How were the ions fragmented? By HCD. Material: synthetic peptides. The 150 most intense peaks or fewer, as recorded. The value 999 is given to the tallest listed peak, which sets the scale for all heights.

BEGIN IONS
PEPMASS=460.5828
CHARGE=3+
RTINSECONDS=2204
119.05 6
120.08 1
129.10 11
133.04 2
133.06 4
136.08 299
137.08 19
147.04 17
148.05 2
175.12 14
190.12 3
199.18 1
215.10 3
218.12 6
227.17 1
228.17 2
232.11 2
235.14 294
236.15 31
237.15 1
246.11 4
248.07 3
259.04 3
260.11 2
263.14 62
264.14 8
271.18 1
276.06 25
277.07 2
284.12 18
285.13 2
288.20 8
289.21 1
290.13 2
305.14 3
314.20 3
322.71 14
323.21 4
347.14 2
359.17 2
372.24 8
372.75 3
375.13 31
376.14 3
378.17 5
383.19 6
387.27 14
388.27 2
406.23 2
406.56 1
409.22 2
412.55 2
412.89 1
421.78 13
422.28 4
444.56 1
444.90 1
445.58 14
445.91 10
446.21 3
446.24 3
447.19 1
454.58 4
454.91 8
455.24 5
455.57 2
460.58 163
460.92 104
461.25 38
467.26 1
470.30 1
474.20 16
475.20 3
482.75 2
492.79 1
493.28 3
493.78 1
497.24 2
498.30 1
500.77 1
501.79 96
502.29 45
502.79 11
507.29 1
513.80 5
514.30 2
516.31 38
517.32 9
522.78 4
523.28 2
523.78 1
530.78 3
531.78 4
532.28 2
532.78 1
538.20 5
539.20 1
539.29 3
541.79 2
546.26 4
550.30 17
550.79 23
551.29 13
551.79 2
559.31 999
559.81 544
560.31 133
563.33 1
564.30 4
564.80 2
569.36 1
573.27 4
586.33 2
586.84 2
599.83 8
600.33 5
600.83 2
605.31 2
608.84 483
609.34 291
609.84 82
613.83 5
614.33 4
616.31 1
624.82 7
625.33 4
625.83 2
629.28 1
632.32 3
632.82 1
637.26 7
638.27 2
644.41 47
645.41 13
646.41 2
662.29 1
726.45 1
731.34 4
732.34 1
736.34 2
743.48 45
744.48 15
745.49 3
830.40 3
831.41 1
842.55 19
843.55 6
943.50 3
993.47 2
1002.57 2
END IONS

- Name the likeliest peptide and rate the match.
  YVDC(cam)VVKEVLR
Estimated probability: 99%

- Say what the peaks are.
  133.04: imm(C(cam)), 136.08: imm(Y), 137.08: imm(Y) iso1, 175.12: y1, 215.10: int(VD), 228.17: int(VK), 232.11: int(C(cam)V-CO), 235.14: a2, 236.15: a2 iso1, 237.15: a2 iso2, 248.07: int(DC(cam)-CO), 260.11: int(C(cam)V), 263.14: b2, 264.14: b2 iso1, 271.18: y2-NH3, 276.06: int(DC(cam)), 277.07: int(DC(cam)) iso1, 288.20: y2, 289.21: y2 iso1, 314.20: y5-NH3++, 322.71: y5++, 323.21: y5++ iso1, 359.17: int(C(cam)VV), 372.24: y6++, 372.75: y6++ iso1, 375.13: int(VDC(cam)), 376.14: int(VDC(cam)) iso1, 378.17: b3, 387.27: y3, 388.27: y3 iso1, 406.23: y10+++, 406.56: y10+++ iso1, 421.78: y7++, 422.28: y7++ iso1, 454.58: p-H2O+++, 454.91: p-NH3+++, 455.24: p-NH3+++ iso1, 455.57: p-NH3+++ iso2, 460.58: p+++, 460.92: p+++ iso1, 461.25: p+++ iso2, 470.30: int(KEVL), 474.20: int(VDC(cam)V), 475.20: int(VDC(cam)V) iso1, 492.79: y8-H2O++, 493.28: y8-NH3++, 493.78: y8-NH3++ iso1, 497.24: b8++, 498.30: y4-H2O, 501.79: y8++, 502.29: y8++ iso1, 502.79: y8++ iso2, 516.31: y4, 517.32: y4 iso1, 538.20: b4, 539.20: b4 iso1, 550.30: y9-H2O++, 550.79: y9-NH3++, 551.29: y9-NH3++ iso1, 551.79: y9-NH3++ iso2, 559.31: y9++, 559.81: y9++ iso1, 560.31: y9++ iso2, 599.83: y10-H2O++, 600.33: y10-H2O++ iso1, 600.83: y10-H2O++ iso2, 608.84: y10++, 609.34: y10++ iso1, 609.84: y10++ iso2, 637.26: b5, 638.27: b5 iso1, 644.41: y5, 645.41: y5 iso1, 646.41: y5 iso2, 726.45: y6-NH3, 736.34: b6, 743.48: y6, 744.48: y6 iso1, 745.49: y6 iso2, 842.55: y7, 843.55: y7 iso1, 993.47: b8, 1002.57: y8